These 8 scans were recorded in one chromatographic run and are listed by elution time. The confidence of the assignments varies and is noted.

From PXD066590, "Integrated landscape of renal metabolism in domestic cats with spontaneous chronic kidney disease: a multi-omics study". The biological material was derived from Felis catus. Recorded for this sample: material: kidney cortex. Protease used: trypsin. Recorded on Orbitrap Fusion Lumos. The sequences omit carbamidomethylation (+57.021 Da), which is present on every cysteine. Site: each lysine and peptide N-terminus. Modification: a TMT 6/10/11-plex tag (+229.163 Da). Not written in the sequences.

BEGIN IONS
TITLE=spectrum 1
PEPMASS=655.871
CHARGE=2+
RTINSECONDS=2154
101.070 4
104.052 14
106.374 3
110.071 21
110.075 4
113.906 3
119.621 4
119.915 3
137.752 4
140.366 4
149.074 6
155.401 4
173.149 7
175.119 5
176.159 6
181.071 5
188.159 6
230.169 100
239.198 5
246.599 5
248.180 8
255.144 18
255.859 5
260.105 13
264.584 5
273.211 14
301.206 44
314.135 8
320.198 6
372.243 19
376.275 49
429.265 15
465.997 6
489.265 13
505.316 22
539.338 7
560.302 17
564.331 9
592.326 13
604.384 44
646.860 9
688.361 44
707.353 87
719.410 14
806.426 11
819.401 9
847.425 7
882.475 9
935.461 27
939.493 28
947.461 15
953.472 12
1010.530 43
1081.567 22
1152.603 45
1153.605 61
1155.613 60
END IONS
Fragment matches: -
Proposed sequence: unassigned

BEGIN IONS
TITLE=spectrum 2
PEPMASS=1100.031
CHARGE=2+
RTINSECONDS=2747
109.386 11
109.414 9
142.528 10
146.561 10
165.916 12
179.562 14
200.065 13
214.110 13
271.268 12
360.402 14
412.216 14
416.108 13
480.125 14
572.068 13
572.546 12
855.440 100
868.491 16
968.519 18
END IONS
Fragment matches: 968.519: y6
Proposed sequence: NGDQEVCAQYWGEGK
Reliability: 0.60

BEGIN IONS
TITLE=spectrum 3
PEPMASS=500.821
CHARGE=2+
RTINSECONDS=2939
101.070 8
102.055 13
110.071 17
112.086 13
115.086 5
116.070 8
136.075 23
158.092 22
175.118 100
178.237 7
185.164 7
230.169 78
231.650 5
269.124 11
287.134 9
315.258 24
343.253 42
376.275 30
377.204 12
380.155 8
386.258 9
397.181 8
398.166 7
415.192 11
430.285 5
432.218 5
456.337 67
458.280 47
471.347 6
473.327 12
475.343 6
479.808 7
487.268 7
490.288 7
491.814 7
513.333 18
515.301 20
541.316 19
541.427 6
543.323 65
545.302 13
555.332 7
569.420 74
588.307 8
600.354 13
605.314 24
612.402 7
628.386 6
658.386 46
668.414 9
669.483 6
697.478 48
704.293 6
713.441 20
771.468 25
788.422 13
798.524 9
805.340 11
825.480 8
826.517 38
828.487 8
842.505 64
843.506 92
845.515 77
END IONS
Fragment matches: -
Proposed sequence: no reliable match

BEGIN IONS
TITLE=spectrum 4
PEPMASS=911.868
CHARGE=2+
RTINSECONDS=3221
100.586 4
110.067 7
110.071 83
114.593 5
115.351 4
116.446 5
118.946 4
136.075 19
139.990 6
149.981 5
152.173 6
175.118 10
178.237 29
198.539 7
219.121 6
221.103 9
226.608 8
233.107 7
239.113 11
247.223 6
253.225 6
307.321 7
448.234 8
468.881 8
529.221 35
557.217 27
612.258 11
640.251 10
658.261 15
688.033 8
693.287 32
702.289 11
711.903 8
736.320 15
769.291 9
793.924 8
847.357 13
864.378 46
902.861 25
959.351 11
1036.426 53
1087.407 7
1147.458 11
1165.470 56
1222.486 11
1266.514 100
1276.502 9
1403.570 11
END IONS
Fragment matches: -
Proposed sequence: no confident match

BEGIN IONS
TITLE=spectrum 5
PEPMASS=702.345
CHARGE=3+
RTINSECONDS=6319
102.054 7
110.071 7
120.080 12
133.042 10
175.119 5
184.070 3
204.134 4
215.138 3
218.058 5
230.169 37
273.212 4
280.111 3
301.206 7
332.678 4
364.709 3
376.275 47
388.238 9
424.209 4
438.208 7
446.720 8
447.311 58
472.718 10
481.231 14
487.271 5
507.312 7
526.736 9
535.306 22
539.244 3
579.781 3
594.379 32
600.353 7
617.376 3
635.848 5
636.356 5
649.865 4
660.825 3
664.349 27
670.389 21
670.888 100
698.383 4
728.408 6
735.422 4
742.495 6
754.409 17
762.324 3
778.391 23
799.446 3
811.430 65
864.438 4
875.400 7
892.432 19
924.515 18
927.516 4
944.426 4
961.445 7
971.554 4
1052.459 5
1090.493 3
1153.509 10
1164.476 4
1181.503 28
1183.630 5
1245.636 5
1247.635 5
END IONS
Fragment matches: -
Proposed sequence: unassigned

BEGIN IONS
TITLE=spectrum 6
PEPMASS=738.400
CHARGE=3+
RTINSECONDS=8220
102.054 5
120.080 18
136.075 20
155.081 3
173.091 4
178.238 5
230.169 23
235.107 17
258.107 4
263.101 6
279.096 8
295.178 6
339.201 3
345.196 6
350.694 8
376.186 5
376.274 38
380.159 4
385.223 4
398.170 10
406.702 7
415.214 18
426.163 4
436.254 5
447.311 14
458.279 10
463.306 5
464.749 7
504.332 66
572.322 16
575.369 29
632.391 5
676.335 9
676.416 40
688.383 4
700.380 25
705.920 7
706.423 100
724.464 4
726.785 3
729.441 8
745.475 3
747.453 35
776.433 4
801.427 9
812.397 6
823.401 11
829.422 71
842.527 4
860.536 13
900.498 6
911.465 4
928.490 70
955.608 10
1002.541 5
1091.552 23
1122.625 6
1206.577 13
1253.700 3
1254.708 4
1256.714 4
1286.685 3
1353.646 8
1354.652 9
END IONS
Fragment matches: -
Proposed sequence: not identified

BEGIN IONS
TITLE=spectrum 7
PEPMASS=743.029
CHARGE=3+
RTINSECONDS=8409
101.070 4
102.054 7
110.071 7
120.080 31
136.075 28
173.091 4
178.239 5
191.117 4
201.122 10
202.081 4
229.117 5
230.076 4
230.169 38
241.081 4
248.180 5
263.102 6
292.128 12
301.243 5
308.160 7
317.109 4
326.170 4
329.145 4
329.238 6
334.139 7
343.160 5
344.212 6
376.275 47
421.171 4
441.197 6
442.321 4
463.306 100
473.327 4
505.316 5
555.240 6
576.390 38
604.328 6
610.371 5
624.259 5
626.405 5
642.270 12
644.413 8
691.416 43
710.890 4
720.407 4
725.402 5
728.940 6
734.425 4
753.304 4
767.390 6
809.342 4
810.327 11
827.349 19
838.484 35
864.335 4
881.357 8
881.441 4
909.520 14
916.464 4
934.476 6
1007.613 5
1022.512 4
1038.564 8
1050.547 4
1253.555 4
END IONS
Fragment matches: -
Proposed sequence: unknown

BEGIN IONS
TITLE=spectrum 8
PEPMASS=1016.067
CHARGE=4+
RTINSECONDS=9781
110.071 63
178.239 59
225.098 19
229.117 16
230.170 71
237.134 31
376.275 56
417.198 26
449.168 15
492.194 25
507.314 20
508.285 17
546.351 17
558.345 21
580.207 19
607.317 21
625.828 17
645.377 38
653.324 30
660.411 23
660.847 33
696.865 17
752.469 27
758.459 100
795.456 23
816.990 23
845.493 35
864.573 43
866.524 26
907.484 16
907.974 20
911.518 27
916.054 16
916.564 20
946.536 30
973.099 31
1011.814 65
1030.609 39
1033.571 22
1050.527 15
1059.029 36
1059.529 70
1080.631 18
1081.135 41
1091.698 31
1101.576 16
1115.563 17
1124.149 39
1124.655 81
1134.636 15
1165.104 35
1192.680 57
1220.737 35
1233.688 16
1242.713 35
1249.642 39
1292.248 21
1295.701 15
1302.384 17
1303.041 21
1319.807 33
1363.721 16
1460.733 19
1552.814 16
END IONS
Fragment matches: -
Proposed sequence: unidentified